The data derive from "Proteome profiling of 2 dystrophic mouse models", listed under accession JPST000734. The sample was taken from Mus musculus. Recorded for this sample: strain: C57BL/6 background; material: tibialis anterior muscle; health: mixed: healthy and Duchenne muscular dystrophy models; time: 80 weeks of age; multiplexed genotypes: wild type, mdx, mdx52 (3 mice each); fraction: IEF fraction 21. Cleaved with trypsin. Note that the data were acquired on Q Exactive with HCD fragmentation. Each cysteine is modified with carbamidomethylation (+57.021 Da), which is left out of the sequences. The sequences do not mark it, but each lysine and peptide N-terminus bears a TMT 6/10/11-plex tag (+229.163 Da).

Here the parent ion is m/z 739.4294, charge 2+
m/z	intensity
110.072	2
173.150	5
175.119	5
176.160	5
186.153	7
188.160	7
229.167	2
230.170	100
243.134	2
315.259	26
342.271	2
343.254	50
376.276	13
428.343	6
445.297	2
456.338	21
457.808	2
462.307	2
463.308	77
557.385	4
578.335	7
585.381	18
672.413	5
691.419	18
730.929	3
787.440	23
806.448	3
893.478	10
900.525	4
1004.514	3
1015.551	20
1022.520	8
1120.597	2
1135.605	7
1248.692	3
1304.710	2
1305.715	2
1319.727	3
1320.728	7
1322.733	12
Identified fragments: 230.170 (cleaved tag), 463.308 (y2), 343.254 (b1), 315.259 (a1), 787.440 (b5), 456.338 (b2), 1015.551 (b7), 585.381 (b3), 691.419 (y4), 376.276 (y1), 893.478 (y6), 1022.520 (y7), 1135.605 (y8), 578.335 (y3), 428.343 (a2), 672.413 (b4), 557.385 (a3), 900.525 (b6), 806.448 (y5), 1004.514 (y7-H2O), 445.297 (y2-H2O), 243.134 (int(IE))
Interpretation: LIESDLN[+0.9840]SK, 99%
Matched intensity: 85% | Cleavages seen: 8 of 8 | Protein match: Protein phosphatase 1 regulatory subunit 12B (Ppp1r12b, Q8BG95) | Residues: 318-326